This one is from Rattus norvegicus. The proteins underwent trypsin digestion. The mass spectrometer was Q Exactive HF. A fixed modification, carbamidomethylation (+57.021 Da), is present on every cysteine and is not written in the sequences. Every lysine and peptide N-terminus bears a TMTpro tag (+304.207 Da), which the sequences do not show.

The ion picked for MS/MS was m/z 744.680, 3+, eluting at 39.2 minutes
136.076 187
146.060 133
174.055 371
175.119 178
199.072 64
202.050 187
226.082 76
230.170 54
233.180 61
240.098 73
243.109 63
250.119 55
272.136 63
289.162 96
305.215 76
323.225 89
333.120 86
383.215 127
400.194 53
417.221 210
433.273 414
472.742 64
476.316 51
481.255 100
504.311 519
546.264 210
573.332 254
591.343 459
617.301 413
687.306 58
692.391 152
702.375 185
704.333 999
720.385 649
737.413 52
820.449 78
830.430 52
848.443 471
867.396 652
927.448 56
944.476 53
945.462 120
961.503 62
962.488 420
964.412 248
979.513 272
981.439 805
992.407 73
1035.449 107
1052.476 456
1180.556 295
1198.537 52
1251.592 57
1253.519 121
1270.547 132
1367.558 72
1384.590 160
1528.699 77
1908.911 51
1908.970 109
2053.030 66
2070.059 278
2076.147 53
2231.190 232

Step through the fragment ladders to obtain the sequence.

For precursor m/z 744.680 and charge 3+: neutral mass 2231.018 Da.

y series read C-terminus first; origin at water plus a proton (19.018):
y1 175.119: +156.101 = R
y2 289.162: +114.043 = N
y3 417.221: +128.059 = Q
y4 546.264: +129.043 = E
y5 617.301: +71.037 = A
y6 704.333: +87.032 = S
y7 867.396: +163.063 = Y
y8 981.439: +114.043 = N
y9 1052.476: +71.037 = A
y(n) 1270.547: +218.071 = possibly A + M(+15.99), or M + S (order not shown)
y(n) 1384.590: +114.043 = N
MH+ minus the last y ion: 847.44 = residues not identified by this step

Beginning at a proton (1.007), read the b ions from the N-terminus:
b1 433.273: +432.266 = Q with the terminal +304.21
b2 504.311: +71.038 = A
b3 591.343: +87.032 = S
b4 720.385: +129.042 = E
b5 848.443: +128.058 = Q
b6 962.488: +114.045 = N
b(n) 1180.556: +218.068 = possibly A + M(+15.99), or M + S (order not shown)
b(n) 1251.592: +71.036 = A
b(n) 1528.699: +277.107 = possibly N + Y (order not shown)

Partial sequence: QASEQN<218.068>ANYSAEQNR.

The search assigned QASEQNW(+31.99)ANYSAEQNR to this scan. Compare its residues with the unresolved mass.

218.068 = W(+31.99) (calculated 218.069)
Its calculated mass is 2231.016 Da, and the precursor gives 2231.018.

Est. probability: 90%
Annotated peaks:
136.08,imm(Y)
175.12,y_1
243.11,internal QN
272.14,y_2-17
289.16,y_2
305.22,intact tag
333.12,internal NW(+31.99)
400.19,y_3-17
417.22,y_3
433.27,b_1
476.32,a_2
504.31,b_2
546.26,y_4
573.33,b_3-18
591.34,b_3
617.30,y_5
687.31,y_6-17
692.39,a_4
702.38,b_4-18
704.33,y_6
720.39,b_4
820.45,a_5
830.43,b_5-18
848.44,b_5
867.40,y_7
944.48,b_6-18
945.46,b_6-17
962.49,b_6
964.41,y_8-17
981.44,y_8
1035.45,y_9-17
1052.48,y_9
1180.56,b_7
1251.59,b_8
1253.52,y_10-17
1270.55,y_10
1367.56,y_11-17
1384.59,y_11
1528.70,b_10